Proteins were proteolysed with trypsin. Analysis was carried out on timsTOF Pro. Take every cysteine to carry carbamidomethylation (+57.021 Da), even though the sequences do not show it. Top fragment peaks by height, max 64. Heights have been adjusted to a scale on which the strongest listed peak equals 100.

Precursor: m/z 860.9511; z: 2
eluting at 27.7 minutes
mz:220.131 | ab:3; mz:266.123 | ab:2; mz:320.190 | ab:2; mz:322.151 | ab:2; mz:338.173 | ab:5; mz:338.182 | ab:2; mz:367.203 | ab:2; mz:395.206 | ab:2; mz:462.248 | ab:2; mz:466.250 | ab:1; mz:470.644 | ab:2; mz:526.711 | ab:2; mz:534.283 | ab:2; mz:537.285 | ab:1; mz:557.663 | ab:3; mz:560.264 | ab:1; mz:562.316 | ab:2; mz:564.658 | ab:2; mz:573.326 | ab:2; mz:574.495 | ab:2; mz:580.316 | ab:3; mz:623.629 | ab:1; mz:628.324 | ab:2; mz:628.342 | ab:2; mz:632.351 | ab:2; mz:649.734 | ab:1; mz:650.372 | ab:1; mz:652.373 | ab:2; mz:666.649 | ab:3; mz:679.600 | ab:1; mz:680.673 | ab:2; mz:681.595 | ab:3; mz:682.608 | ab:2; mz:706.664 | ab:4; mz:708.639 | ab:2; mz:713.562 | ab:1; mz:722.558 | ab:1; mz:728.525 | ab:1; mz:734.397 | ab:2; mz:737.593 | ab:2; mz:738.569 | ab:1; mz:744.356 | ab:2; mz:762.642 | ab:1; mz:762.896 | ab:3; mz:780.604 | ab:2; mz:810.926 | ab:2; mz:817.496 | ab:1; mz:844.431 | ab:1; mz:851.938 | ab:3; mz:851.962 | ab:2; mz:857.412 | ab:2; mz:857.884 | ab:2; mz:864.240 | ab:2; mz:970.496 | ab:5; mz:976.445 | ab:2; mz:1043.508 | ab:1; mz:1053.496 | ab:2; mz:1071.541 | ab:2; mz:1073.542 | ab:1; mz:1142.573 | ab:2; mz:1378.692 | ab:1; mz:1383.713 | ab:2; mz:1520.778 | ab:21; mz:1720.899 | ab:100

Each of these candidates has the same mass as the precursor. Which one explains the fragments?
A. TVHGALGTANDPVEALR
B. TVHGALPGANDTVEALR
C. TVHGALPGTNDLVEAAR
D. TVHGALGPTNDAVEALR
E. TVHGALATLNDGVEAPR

(E)
In terms of matched b and y ions, the counts are 7 for A, 8 for B, 8 for C, 8 for D and 10 for E.

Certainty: 0.99
Fragment matches: 1720.899 -> precursor; 1520.778 -> y15; 970.496 -> y9; 851.938 -> precursor-H2O++; 367.203 -> b8-H2O++; 857.412 -> y8; 1071.541 -> y10; 338.182 -> b3; 628.342 -> y6; 632.351 -> b7-H2O; 1142.573 -> y11; 1383.713 -> y14; 395.206 -> b4; 266.123 -> int HGA; 1378.692 -> b14